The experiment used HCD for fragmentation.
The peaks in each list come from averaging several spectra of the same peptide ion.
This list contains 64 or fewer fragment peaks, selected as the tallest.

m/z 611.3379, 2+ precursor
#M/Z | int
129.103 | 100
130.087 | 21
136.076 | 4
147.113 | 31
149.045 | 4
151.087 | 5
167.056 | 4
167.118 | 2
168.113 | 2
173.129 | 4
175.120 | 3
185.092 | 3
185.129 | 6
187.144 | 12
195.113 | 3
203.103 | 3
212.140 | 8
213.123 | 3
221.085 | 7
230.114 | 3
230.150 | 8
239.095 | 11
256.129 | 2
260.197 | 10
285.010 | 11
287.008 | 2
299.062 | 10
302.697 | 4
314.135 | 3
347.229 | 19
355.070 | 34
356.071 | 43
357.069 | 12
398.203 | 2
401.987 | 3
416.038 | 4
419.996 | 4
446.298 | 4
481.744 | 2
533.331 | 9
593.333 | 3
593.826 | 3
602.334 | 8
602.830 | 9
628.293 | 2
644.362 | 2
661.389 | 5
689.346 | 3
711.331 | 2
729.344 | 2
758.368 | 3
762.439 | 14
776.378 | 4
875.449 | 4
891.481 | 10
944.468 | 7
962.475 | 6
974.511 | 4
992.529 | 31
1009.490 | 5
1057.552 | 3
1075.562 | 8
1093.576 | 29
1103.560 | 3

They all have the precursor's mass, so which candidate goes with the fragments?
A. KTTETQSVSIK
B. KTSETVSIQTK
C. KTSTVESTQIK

Answer: A
Per candidate, the matched b and y ions number 17 for A, 6 for B and 8 for C.

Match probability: 99%
Annotation: y1 147.113, y2 260.197, y3 347.229, y4 446.298, y5 533.331, y6 661.389, y7 762.439, y8 891.481, y9 992.529, y10 1093.576, b2 230.150, b6 689.346, b7 776.378, b8 875.449, b9 962.475, b9++ 481.744, b10 1075.562, y1-H2O 129.103, y1-NH3 130.087, y6-NH3 644.362, y9-H2O 974.511, b2-H2O 212.140, b2-NH3 213.123, b7-H2O 758.368, b9-H2O 944.468, b10-H2O 1057.552, p-H2O++ 602.334, p-NH3++ 602.830, internal TT-H2O 185.092, internal TT 203.103, internal TQ 230.114